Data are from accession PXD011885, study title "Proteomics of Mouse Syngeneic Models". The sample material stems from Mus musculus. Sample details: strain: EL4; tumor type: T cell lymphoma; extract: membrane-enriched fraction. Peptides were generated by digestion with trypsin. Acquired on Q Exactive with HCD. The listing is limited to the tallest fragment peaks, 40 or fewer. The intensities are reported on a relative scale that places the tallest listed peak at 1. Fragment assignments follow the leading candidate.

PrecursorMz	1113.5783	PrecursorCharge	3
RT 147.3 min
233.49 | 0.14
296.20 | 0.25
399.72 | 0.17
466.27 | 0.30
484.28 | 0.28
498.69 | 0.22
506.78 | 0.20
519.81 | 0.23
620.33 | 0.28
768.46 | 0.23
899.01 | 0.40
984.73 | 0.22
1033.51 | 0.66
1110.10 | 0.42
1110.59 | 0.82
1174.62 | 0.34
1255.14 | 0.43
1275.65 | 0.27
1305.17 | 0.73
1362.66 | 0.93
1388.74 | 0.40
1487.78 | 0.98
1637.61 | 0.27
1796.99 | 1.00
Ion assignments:
620.33: y(5)
1033.51: y(9)
1275.65: y(11) +EL
1388.74: y(12) +I
1487.78: y(13) +V
1796.99: y(16) +PLV
899.01: y(16)++
1110.10: y(20)++
1174.62: y(21)++ +E
1305.17: y(23)++ +TC[Carbamidomethyl]
1362.66: y(24)++ +D
296.20: b(3)-H2O
484.28: b(5)-H2O
Peptide: VTLSTLDTC[Carbamidomethyl]ESSFTPLVVIELAQDVKDETK 90%
From protein: Anoctamin-10 (Ano10, Q8BH79) | Residues: 3-32 | Taxon: Mus musculus | Residues whose order the peaks leave open: V1-L6, T8-C9, S11-T14, P15-V17, E20-L21, A22-V25, K26-K30